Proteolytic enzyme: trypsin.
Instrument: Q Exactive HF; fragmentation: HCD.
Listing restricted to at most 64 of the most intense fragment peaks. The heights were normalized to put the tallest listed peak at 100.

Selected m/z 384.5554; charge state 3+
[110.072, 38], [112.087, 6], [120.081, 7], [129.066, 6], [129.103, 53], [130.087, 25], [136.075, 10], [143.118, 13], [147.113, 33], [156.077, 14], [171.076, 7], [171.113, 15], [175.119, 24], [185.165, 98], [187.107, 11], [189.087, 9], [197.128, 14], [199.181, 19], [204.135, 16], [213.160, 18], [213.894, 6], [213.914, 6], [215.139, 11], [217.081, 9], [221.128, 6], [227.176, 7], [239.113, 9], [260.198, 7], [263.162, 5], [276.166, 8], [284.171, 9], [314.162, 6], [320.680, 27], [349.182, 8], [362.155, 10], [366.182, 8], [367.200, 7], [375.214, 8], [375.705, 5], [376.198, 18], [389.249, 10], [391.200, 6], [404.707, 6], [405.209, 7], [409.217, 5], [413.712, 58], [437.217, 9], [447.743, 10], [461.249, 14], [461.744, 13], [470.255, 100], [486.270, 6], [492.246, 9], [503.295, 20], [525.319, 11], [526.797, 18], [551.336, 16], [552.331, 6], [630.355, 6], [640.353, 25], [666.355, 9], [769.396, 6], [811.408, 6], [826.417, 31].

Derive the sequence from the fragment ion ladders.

Since the precursor at m/z 384.5554 has charge 3+, its neutral mass is 1150.644 Da.

y series, read from the C-terminus, starting from water plus a proton (19.018):
y1 147.113: +128.095 = K
y2 204.135: +57.022 = G
y3 389.249: +185.114 = K(+57.02)
y4 503.295: +114.046 = N
y5 640.353: +137.058 = H
y6 769.396: +129.043 = E
y7 826.417: +57.021 = G
Last y ion to MH+: 325.23 = a gap of unknown composition

Putting the steps together: <325.23>GEHNK[Carbamidomethyl]GK. This is not a full sequence.

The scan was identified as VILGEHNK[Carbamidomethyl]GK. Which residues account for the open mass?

The gap of 325.23 is VIL, calculated 325.237.
Its calculated mass is 1150.646 Da, and the precursor gives 1150.644.

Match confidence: fairly confident
Fragment annotation: Imm-H (110.072), y1-H2O (129.103), y1-NH3 (130.087), int. LG-CO (143.118), y1 (147.113), int. LG (171.113), a2 (185.165), y2-NH3 (187.107), int. IL-CO (199.181), y2 (204.135), b2 (213.160), int. IL (227.176), y5²⁺ (320.680), y6-H2O²⁺ (376.198), y3 (389.249), y7-H2O²⁺ (404.707), y7²⁺ (413.712), int. LGEH (437.217), y8-H2O²⁺ (461.249), y8-NH3²⁺ (461.744), y8²⁺ (470.255), y4-NH3 (486.270), y4 (503.295), y9²⁺ (526.797), y5 (640.353), y6 (769.396), y7 (826.417)